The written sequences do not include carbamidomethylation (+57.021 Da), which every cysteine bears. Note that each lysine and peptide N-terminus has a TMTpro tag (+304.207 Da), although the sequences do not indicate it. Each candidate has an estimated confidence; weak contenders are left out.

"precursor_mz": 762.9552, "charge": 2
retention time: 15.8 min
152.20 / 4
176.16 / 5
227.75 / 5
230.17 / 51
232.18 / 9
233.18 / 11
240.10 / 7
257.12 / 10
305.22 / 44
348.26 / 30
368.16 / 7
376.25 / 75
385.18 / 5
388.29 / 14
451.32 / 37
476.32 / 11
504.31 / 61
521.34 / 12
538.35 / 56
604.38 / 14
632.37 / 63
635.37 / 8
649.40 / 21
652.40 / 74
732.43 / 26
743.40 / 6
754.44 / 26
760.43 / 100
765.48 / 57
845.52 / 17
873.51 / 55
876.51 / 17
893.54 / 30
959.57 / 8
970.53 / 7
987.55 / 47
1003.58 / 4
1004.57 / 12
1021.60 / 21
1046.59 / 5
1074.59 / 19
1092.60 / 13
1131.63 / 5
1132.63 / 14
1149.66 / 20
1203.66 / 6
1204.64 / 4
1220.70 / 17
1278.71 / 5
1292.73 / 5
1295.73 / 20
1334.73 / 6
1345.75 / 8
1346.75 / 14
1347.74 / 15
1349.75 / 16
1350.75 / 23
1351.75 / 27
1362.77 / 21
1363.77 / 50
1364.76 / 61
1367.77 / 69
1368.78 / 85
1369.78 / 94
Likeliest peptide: AQQQLNSK
Est. probability: 99%
Mods: only the fixed ones | Elemental formula: C53[13C]14H115N15[15N]4O20 | Monoisotopic mass: 1523.8917 Da | Mass error: +2.7 ppm | Intensity explained: 58% | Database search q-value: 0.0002 | Species: Homo sapiens | Observed mass: 1523.896 Da
Annotated peaks:
152.20 / 4 <none>
176.16 / 5 <none>
227.75 / 5 <none>
230.17 / 51 <none>
232.18 / 9 <none>
233.18 / 11 <none>
240.10 / 7 <none>
257.12 / 10 <internal-QQ>
305.22 / 44 <intact tag>
348.26 / 30 <a1>
368.16 / 7 <none>
376.25 / 75 <b1>
385.18 / 5 <internal-QQQ>
388.29 / 14 <none>
451.32 / 37 <y1>
476.32 / 11 <a2>
504.31 / 61 <b2>
521.34 / 12 <none>
538.35 / 56 <y2>
604.38 / 14 <a3>
632.37 / 63 <b3>
635.37 / 8 <y3-NH3>
649.40 / 21 <none>
652.40 / 74 <y3>
732.43 / 26 <a4>
743.40 / 6 <b4-NH3>
754.44 / 26 <parent-NH3(2+)>
760.43 / 100 <b4>
765.48 / 57 <y4>
845.52 / 17 <a5>
873.51 / 55 <b5>
876.51 / 17 <y5-NH3>
893.54 / 30 <y5>
959.57 / 8 <a6>
970.53 / 7 <b6-NH3>
987.55 / 47 <b6>
1003.58 / 4 <y6-H2O>
1004.57 / 12 <y6-NH3>
1021.60 / 21 <y6>
1046.59 / 5 <a7>
1074.59 / 19 <b7>
1092.60 / 13 <none>
1131.63 / 5 <none>
1132.63 / 14 <y7-NH3>
1149.66 / 20 <y7>
1203.66 / 6 <none>
1204.64 / 4 <none>
1220.70 / 17 <none>
1278.71 / 5 <none>
1292.73 / 5 <none>
1295.73 / 20 <none>
1334.73 / 6 <none>
1345.75 / 8 <none>
1346.75 / 14 <none>
1347.74 / 15 <none>
1349.75 / 16 <none>
1350.75 / 23 <none>
1351.75 / 27 <none>
1362.77 / 21 <none>
1363.77 / 50 <none>
1364.76 / 61 <none>
1367.77 / 69 <none>
1368.78 / 85 <none>
1369.78 / 94 <none>

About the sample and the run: The specimen is from Homo sapiens. The sample: material: cells. Proteolytic enzyme: trypsin. Fragmentation by HCD.